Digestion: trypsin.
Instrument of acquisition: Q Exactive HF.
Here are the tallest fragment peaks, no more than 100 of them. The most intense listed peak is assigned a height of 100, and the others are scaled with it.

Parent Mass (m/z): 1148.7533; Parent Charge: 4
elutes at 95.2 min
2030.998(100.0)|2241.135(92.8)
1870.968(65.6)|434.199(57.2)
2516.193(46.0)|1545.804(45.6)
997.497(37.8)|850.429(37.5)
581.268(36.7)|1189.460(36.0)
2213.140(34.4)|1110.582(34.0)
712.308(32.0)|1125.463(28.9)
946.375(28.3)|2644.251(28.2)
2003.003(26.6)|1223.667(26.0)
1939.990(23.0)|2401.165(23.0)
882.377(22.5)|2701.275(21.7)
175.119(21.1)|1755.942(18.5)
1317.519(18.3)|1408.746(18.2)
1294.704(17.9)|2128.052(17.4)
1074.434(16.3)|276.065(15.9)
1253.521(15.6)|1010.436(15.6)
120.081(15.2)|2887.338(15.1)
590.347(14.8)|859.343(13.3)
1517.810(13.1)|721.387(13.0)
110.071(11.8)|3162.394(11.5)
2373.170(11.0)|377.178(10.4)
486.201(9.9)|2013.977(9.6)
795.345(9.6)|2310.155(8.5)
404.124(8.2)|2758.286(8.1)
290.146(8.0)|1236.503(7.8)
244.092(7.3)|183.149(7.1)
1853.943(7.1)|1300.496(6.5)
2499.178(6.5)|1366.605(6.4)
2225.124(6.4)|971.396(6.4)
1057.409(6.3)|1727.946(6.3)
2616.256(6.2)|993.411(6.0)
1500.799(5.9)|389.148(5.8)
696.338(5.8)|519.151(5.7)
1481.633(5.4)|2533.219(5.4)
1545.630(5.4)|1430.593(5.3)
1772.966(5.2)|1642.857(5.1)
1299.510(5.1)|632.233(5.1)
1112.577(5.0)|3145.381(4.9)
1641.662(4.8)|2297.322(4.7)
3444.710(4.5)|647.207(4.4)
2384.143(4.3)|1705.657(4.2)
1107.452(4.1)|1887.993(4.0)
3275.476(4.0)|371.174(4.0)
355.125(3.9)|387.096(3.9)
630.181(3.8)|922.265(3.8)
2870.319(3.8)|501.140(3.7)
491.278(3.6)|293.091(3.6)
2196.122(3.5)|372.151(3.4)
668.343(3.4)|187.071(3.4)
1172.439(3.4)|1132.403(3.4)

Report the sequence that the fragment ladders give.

The neutral mass is 4590.984 Da for the 4+ precursor at m/z 1148.7533.

y ladder, read from the C-terminal end, beginning with water plus a proton (19.018):
y1 175.119: +156.101 = R
y2 290.146: +115.027 = D
y3 377.178: +87.032 = S
y4 434.199: +57.021 = G
y5 581.268: +147.069 = F
y6 712.308: +131.040 = M
y7 859.343: +147.035 = M(+15.99)
y8 946.375: +87.032 = S
y9 1074.434: +128.059 = Q
y10 1189.460: +115.026 = D
y11 1317.519: +128.059 = Q
y12 1430.593: +113.074 = L/I
y13 1545.630: +115.037 = D
y14 1705.657: +160.027 = C(+57.02)
Gap from the last y ion to MH+: 2886.33 = a stretch of undetermined residues

b series, N-terminal residue first, counted from a proton (1.007):
b ion 491.278: +490.271 = perhaps W, or A + D, or E + G, after taking off the terminal +304.21 (order unknown)
b ion 590.347: +99.069 = V
b ion 721.387: +131.040 = M
b ion 850.429: +129.042 = E
b ion 997.497: +147.068 = F
b ion 1110.582: +113.085 = L/I
b ion 1223.667: +113.085 = L/I
b ion 1294.704: +71.037 = A
b ion 1408.746: +114.042 = N
b ion 1545.804: +137.058 = H
b ion 1642.857: +97.053 = P
b ion 1755.942: +113.085 = L/I
b ion 1870.968: +115.026 = D
b ion 2030.998: +160.030 = C(+57.02)
b ion 2128.052: +97.054 = P
b ion 2241.135: +113.083 = L/I
b ion 2401.165: +160.030 = C(+57.02)
b ion 2516.193: +115.028 = D
b ion 2644.251: +128.058 = Q
b ion 2701.275: +57.024 = G
b ion 2758.286: +57.011 = G
b ion 2887.338: +129.052 = E
b ion 3162.394: +275.056 = perhaps C(+57.02) + D (order unknown)
b ion 3275.476: +113.082 = L/I

Partial sequence: [490.271]VMEFLLANHPLDC[Carbamidomethyl]PLC[Carbamidomethyl]DQGGEC[Carbamidomethyl]DLQDQSM[Oxidation]MFGSDR. L is written for L/I.

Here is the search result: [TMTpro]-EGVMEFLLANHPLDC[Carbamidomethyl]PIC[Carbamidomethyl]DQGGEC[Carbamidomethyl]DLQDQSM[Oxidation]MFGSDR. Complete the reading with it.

The gap of 490.271 is [TMTpro]-EG, calculated 490.271.
Calculated mass 4590.985 Da; observed 4590.984 Da.

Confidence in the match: very likely
Assignments: 2030.998 -> b15, 2241.135 -> b17, 1870.968 -> b14, 434.199 -> y4, 2516.193 -> b19, 1545.804 -> b11, 997.497 -> b6, 850.429 -> b5, 581.268 -> y5, 1189.460 -> y10, 2213.140 -> a17, 1110.582 -> b7, 712.308 -> y6, 1125.463 -> y10-CH4SO, 946.375 -> y8, 2644.251 -> b20, 2003.003 -> a15, 1223.667 -> b8, 2401.165 -> b18, 882.377 -> y8-CH4SO, 2701.275 -> b21, 175.119 -> y1, 1755.942 -> b13, 1317.519 -> y11, 1408.746 -> b10, 1294.704 -> b9, 2128.052 -> b16, 1074.434 -> y9, 276.065 -> DC[Carbamidomethyl] internal, 1253.521 -> y11-CH4SO, 1010.436 -> y9-CH4SO, 120.081 -> Imm-F, 2887.338 -> b23, 590.347 -> b3, 859.343 -> y7, 1517.810 -> a11, 721.387 -> b4, 110.071 -> Imm-H, 3162.394 -> b25, 2373.170 -> a18, 377.178 -> y3, 486.201 -> PLDC[Carbamidomethyl] internal, 2013.977 -> b15-NH3, 795.345 -> y7-CH4SO, 404.124 -> C[Carbamidomethyl]DQ internal, 2758.286 -> b22, 290.146 -> y2, 244.092 -> DQ internal, 1853.943 -> b14-NH3, 1300.496 -> y11-NH3, 2499.178 -> b19-NH3, 1366.605 -> y12-CH4SO, 1057.409 -> y9-NH3, 1727.946 -> a13, 2616.256 -> a20, 389.148 -> LDC[Carbamidomethyl] internal, 696.338 -> PLDC[Carbamidomethyl]PI internal, 1481.633 -> y13-CH4SO, 1545.630 -> y13, 1430.593 -> y12, 1642.857 -> b12, 1299.510 -> y11-H2O, 3145.381 -> b25-NH3, 1641.662 -> y14-CH4SO, 2384.143 -> b18-NH3, 1705.657 -> y14, 3275.476 -> b26, 371.174 -> C[Carbamidomethyl]PI internal, 2870.319 -> b23-NH3, 491.278 -> b2, 372.151 -> QDQ internal, 187.071 -> GE internal, 1172.439 -> y10-NH3